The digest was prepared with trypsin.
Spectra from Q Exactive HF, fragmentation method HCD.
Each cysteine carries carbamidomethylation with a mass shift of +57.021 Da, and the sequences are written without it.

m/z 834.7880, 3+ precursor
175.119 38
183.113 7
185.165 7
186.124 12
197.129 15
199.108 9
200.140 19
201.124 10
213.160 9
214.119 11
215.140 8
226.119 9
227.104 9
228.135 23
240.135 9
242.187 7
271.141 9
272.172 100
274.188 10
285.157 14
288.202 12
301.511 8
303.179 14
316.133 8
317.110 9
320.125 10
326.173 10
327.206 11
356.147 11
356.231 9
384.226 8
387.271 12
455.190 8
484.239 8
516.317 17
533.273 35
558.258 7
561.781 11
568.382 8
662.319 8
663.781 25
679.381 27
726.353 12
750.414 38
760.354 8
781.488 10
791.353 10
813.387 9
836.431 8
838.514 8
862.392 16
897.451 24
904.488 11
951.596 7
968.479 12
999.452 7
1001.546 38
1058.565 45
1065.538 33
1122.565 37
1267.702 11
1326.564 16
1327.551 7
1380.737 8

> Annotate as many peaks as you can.
| m/z | ion |
|---|---|
| 175.119 | y1 |
| 226.119 | internal GPA |
| 228.135 | internal GIG |
| 242.187 | b2 |
| 271.141 | internal NVG |
| 285.157 | internal GIGG |
| 288.202 | y2 |
| 316.133 | internal PAM[Oxidation] |
| 317.110 | internal GGSD |
| 356.231 | b3 |
| 384.226 | internal NVGI |
| 387.271 | y3 |
| 516.317 | y4 |
| 533.273 | y9^2 |
| 561.781 | y10^2 |
| 568.382 | b5 |
| 679.381 | y5 |
| 750.414 | y6 |
| 781.488 | b7 |
| 838.514 | b8 |
| 897.451 | y7 |
| 904.488 | y8-CH4SO |
| 951.596 | b9 |
| 968.479 | y8 |
| 1001.546 | y9-CH4SO |
| 1058.565 | y10-CH4SO |
| 1065.538 | y9 |
| 1122.565 | y10 |
| 1267.702 | b13 |

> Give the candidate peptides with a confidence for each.
IKNIVNVGIGGSDLGPAM[Oxidation]AYEVLR (confident, 99%)

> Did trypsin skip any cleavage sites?
1 found, after K2.

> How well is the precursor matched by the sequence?
Since the calculated m/z is 834.7843, the error works out to +4.4 ppm.